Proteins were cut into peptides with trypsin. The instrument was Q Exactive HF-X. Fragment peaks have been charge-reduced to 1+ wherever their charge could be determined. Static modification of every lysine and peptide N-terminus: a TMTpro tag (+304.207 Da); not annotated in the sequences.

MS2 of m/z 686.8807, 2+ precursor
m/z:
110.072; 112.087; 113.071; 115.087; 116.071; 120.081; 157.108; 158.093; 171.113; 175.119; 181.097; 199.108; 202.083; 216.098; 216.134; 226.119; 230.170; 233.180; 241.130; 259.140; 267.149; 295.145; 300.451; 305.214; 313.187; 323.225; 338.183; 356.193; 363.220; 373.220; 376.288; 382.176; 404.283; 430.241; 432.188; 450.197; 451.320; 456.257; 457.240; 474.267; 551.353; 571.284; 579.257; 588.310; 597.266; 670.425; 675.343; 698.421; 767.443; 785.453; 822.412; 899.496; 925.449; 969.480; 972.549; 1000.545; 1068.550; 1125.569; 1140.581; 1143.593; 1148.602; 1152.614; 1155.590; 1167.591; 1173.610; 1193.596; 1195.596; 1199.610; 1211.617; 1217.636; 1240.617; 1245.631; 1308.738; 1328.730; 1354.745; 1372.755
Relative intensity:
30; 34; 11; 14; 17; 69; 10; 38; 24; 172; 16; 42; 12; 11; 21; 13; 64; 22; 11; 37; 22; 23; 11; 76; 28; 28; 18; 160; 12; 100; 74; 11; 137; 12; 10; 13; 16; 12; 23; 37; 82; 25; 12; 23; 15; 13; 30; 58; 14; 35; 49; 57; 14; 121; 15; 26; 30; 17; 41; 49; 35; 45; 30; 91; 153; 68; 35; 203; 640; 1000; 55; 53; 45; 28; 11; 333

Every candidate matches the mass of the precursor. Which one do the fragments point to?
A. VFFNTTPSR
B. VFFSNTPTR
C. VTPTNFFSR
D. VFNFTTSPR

Selected: B, VFFSNTPTR.

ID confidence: high
Peak labels:
112.087 → Imm-R-NH3
120.081 → Imm-F
157.108 → y1-H2O
158.093 → y1-NH3
175.119 → y1
259.140 → y2-NH3
305.214 → intact tag
356.193 → y3-NH3
373.220 → y3
376.288 → a1
382.176 → int(FFS)
404.283 → b1
450.197 → int(FSNT)
456.257 → y4-H2O
457.240 → y4-NH3
474.267 → y4
551.353 → b2
571.284 → y5-NH3
588.310 → y5
670.425 → a3
675.343 → y6
698.421 → b3
767.443 → b4-H2O
785.453 → b4
822.412 → y7
899.496 → b5
969.480 → y8
972.549 → a6
1000.545 → b6
1372.755 → precursor